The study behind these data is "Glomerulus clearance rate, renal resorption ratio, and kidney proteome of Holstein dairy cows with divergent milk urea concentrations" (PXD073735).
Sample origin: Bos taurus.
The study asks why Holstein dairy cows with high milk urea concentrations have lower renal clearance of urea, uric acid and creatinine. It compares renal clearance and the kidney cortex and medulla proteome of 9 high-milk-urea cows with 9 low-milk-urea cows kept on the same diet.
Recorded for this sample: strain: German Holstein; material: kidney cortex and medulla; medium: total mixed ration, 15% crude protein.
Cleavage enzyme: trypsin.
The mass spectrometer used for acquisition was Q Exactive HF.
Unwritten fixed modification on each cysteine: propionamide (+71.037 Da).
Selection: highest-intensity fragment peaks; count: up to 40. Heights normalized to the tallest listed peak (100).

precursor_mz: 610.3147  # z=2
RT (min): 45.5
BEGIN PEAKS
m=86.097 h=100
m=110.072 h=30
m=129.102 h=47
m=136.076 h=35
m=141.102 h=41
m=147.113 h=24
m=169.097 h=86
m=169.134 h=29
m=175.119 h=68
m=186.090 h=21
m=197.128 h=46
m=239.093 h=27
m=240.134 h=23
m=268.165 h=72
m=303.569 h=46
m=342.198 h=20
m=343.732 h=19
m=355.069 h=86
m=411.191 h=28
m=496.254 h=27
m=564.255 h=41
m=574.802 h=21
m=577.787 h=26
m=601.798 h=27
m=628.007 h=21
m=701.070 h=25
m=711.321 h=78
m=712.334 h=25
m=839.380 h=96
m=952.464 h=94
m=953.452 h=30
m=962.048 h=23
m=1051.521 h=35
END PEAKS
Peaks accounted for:
mz,ion
175.119,y1
564.255,y4
711.321,y5
839.380,y6
952.464,y7
1051.521,y8
574.802,y9++
169.097,b2
268.165,b3
411.191,y6-H2O++
141.102,a2
601.798,parent-NH3++
169.134,internal PV-CO
197.128,internal PV
86.097,imm(L/I)
Proposed sequence: APVIQFTNCR (high)
Elemental formula: C53H86N16O15S
Explained intensity: 61%
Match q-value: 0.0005
Source protein: N-acetylglucosamine-6-phosphate deacetylase (AMDHD2, A7MBC0)
Location: 10-19
Protein's organism: Bos taurus
Observed mass: 1218.615 Da
Residues the ladder does not order: T7-C9